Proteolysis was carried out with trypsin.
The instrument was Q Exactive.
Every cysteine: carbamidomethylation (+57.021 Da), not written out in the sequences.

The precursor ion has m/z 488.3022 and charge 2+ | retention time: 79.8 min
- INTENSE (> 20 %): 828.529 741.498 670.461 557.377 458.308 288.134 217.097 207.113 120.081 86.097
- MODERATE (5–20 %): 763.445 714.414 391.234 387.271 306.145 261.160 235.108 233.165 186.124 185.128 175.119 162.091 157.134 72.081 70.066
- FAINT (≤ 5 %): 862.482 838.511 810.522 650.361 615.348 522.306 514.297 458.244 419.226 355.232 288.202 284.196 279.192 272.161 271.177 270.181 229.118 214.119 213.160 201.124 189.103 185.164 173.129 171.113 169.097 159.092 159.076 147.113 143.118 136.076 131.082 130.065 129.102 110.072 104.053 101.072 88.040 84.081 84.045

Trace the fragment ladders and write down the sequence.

The precursor at m/z 488.3022, charge 2+, has a neutral mass of 974.590 Da.

y series read C-terminus first; origin at water plus a proton (19.018):
y1 175.119: +156.101 = R
y2 288.202: +113.083 = L/I
y3 387.271: +99.069 = V
y4 458.308: +71.037 = A
y5 557.377: +99.069 = V
y6 670.461: +113.084 = L/I
y7 741.498: +71.037 = A
y8 828.529: +87.031 = S
Last y -> MH+ (whole peptide): 147.07 = F

b series, reading in from the N-terminus, initial value a proton (1.007):
b2 235.108: +234.101 = perhaps A + Y, or F + S, or H + P (order unknown)
b3 306.145: +71.037 = A
b4 419.226: +113.081 = L/I

The assignment is FSAIVAVLR, and calculation gives its mass as 974.591 Da. These steps cannot tell L from I.

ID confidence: near certain
Peak assignments: [(175.12, "y1+"), (288.20, "y2+"), (387.27, "y3+"), (458.31, "y4+"), (557.38, "y5+"), (279.19, "y5++"), (670.46, "y6+"), (741.50, "y7+"), (828.53, "y8+"), (235.11, "b2+"), (306.15, "b3+"), (419.23, "b4+"), (271.18, "y2-NH3+"), (810.52, "y8-H2O+"), (217.10, "b2-H2O+"), (288.13, "b3-H2O+"), (207.11, "a2+"), (391.23, "a4+"), (131.08, "int(SA-CO)"), (143.12, "int(VA-CO)"), (157.13, "int(AI-CO)"), (159.08, "int(SA)"), (171.11, "int(VA)"), (185.13, "int(AI)"), (185.16, "int(IV-CO)"), (213.16, "int(IV)"), (270.18, "int(VAV)"), (272.16, "int(SAI)"), (284.20, "int(AIV)"), (355.23, "int(AIVA)"), (72.08, "immonium V"), (86.10, "immonium L/I"), (120.08, "immonium F")]